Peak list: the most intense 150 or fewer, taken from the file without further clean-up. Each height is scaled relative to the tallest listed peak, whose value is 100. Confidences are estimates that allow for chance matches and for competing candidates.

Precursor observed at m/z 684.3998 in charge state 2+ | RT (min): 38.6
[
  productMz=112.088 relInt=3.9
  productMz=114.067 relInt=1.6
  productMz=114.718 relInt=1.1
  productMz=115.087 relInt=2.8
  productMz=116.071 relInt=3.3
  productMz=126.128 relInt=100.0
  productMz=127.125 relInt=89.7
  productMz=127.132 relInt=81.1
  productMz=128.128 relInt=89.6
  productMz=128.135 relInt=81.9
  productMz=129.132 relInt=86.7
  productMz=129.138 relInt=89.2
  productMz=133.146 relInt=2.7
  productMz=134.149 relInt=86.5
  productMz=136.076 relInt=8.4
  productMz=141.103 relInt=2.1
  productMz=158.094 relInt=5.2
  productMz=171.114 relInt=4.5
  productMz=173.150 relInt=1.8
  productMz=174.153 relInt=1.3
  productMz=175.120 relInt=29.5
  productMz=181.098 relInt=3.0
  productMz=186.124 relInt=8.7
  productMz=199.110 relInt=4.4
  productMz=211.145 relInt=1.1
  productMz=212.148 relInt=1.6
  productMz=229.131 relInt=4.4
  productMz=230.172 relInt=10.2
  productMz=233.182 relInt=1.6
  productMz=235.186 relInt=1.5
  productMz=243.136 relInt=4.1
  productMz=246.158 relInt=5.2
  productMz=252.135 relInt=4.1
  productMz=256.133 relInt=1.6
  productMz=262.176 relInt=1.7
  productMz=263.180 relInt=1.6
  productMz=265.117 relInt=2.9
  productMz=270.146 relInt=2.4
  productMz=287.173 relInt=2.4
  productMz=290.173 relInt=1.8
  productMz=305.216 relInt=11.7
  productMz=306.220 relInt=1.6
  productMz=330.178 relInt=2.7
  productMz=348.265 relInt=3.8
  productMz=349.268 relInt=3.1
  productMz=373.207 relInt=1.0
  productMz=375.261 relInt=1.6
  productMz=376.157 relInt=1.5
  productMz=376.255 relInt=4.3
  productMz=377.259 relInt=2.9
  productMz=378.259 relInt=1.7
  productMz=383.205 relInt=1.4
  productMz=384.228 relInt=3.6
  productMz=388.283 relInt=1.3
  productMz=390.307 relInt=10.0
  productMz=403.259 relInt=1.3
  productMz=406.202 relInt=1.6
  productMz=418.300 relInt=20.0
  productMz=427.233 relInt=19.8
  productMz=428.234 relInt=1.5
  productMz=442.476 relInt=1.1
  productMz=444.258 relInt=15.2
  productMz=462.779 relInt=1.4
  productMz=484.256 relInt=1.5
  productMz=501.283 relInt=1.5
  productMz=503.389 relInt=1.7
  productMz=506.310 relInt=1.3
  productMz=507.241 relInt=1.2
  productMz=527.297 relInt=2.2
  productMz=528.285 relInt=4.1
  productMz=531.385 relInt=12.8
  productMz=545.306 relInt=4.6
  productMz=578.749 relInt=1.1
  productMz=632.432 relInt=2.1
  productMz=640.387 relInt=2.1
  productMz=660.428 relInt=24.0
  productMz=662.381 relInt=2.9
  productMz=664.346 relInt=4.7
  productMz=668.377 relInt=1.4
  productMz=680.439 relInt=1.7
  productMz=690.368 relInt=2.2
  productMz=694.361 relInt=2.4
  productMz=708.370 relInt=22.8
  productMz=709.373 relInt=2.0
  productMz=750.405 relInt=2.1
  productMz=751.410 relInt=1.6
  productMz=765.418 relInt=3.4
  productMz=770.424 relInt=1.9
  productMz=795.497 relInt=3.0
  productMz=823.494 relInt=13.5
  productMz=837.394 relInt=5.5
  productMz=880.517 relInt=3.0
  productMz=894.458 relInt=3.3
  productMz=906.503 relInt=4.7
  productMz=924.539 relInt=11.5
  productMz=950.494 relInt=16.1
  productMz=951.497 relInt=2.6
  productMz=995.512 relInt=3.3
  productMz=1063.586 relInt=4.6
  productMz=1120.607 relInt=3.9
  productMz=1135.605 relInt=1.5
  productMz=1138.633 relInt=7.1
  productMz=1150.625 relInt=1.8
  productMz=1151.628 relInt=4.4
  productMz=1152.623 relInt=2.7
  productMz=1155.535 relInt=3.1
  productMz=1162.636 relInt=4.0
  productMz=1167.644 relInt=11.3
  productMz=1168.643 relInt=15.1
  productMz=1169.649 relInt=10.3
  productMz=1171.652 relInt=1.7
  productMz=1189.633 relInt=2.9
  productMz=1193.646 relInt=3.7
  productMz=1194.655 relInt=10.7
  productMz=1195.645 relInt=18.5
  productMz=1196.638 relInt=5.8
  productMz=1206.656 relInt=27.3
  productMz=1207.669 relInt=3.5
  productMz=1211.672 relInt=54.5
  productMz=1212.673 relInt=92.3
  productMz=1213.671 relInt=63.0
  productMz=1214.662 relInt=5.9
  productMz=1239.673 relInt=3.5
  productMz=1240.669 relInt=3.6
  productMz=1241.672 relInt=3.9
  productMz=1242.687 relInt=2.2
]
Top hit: (+304.21)-LLEYTPTAR
Chance of being right: 99%
Modified residues: a TMTpro tag on the N-terminus
Monoisotopic mass: 1366.7781 Da
Mass error: +5.1 ppm
Backbone bonds with an ion: 7 of 8
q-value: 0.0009
Organism: Mus musculus
Neutral mass: 1366.785 Da
Order not fixed by the main ion series: P6-T7
Fragment matches: 175.12: y1 +R, 246.16: y2 +A, 444.26: y4 +PT, 545.31: y5 +T, 708.37: y6 +Y, 950.49: y8 +LE, 418.30: b1 +(+304.21)-L, 531.39: b2 +L, 660.43: b3 +E, 823.49: b4 +Y, 924.54: b5 +T, 158.09: y1-NH3, 229.13: y2-NH3, 330.18: y3-NH3, 427.23: y4-NH3, 527.30: y5-H2O, 528.29: y5-NH3, 390.31: a1, 503.39: a2, 632.43: a3, 795.50: a4, 252.14: internal PTA-H2O, 270.15: internal PTA, 406.20: internal LEY, 112.09: R-NH3 immonium, 136.08: Y immonium, 305.22: cleaved tag, 126.13: tag reporter, 127.13: tag reporter, 127.13: tag reporter, 128.13: tag reporter, 128.14: tag reporter, 129.13: tag reporter, 129.14: tag reporter, 133.15: tag reporter, 134.15: tag reporter, 306.22: cleaved tag 13C, 428.23: y4-NH3 13C, 709.37: y6 13C, 951.50: y8 13C

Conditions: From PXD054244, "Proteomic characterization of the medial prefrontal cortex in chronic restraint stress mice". Taxon: Mus musculus. Protease: trypsin. Spectra from Orbitrap Fusion Lumos.